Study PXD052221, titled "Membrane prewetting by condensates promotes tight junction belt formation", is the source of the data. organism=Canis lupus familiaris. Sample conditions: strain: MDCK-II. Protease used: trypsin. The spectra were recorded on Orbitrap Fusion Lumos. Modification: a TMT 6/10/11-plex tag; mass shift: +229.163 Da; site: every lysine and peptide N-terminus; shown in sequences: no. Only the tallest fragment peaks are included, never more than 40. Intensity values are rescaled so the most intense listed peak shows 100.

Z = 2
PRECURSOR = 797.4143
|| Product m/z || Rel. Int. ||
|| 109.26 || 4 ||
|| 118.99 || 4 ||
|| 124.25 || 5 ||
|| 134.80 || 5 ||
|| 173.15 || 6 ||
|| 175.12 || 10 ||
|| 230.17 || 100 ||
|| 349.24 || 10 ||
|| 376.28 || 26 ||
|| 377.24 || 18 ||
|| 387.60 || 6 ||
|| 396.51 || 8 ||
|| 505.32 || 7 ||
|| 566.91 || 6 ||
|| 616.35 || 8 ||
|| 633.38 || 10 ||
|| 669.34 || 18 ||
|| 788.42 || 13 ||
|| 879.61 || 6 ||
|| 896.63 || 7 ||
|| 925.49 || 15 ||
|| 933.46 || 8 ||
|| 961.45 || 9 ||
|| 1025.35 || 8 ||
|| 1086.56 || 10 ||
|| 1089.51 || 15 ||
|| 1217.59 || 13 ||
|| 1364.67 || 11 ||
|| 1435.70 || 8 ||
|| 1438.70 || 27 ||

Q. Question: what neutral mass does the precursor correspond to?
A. Neutral mass: 1592.814 Da; formula: (m/z − 1.00728) × 2.

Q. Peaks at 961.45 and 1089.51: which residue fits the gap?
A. The observed gap, 128.06, agrees with the residue mass of glutamine (Q), 128.06.

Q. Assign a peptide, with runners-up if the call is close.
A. FYEEYQEK (99%)

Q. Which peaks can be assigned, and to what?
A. cleaved tag = 230.17 | y1 = 376.28 | b3 = 669.34 | b1 = 377.24 | b6 = 1089.51 | y5 = 925.49 | y7 = 1217.59 | y3 = 633.38 | a1 = 349.24 | b5 = 961.45 | a5 = 933.46 | y3-NH3 = 616.35 | y2 = 505.32

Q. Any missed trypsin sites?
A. None present.

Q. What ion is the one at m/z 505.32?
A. The annotation at m/z 505.32 is y2, which stands for the last 2 residues (EK), charge 1+.

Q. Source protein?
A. ATPase family gene 2 protein homolog A (AFG2A, A0A8P0SY11), residues 885 to 892; it is shared, with other genes numbering 3.